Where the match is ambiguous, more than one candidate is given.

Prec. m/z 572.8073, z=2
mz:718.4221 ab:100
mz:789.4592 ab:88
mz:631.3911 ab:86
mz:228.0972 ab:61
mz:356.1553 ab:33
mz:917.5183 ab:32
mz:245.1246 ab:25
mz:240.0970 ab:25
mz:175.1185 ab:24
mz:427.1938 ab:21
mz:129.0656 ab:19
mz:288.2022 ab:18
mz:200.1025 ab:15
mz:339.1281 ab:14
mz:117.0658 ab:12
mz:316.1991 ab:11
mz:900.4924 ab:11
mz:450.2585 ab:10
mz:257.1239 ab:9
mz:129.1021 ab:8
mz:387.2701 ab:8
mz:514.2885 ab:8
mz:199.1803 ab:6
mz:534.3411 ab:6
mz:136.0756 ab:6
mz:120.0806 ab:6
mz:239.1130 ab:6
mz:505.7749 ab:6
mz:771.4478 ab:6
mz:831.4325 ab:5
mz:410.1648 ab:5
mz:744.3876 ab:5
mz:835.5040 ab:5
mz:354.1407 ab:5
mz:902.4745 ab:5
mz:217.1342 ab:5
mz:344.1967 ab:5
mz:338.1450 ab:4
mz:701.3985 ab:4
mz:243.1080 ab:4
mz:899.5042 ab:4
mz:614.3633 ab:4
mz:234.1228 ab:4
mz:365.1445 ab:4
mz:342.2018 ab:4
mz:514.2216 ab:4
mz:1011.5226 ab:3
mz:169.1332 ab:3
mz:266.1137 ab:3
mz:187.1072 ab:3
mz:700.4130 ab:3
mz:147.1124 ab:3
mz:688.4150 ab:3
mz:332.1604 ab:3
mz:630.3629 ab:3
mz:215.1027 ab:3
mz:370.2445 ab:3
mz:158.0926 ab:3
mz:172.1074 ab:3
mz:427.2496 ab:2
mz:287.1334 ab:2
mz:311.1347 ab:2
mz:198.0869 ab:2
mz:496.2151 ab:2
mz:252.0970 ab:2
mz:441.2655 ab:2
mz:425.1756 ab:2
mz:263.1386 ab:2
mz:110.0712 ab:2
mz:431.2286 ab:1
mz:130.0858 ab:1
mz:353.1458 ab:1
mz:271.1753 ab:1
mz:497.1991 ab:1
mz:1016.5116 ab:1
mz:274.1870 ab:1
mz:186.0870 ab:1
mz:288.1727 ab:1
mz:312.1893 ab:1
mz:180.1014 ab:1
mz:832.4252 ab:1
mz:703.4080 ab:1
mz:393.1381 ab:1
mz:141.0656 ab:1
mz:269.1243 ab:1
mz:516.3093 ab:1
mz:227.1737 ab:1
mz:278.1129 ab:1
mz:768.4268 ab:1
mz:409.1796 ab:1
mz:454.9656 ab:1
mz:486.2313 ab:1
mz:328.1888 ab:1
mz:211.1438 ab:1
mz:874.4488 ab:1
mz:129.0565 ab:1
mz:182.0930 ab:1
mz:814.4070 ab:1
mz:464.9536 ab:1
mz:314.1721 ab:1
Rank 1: [Acetyl]-GQQASPFVLR
Posterior probability: 99%
Mods: acetylation on the N-terminus
Protein's organism: Homo sapiens
Precursor neutral mass: 1143.600 Da
Order taken from the database: G1-Q2
Marked peaks: 120.08 is imm(F); 158.09 is y1-17; 175.12 is y1; 200.10 is a2; 228.10 is b2; 257.12 is int. QQ; 269.12 is int. QAS-18; 271.18 is y2-17; 287.13 is int. QAS; 288.20 is y2; 316.20 is y5^2; 332.16 is int. SPF; 338.15 is b3-18; 339.13 is b3-17; 344.20 is int. PFV; 356.16 is b3; 370.24 is y3-17; 387.27 is y3; 409.18 is b4-18; 410.16 is b4-17; 427.19 is b4; 431.23 is int. SPFV; 450.26 is y8-18^2; 486.23 is a5; 496.22 is b5-18; 497.20 is b5-17; 514.22 is b5; 514.29 is y9-18^2; 534.34 is y4; 614.36 is y5-17; 631.39 is y5; 700.41 is y6-18; 701.40 is y6-17; 718.42 is y6; 771.45 is y7-18; 789.46 is y7; 899.50 is y8-18; 900.49 is y8-17; 917.52 is y8

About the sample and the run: Sample organism: Homo sapiens. Protein cleavage by trypsin. The spectra were recorded with HCD fragmentation.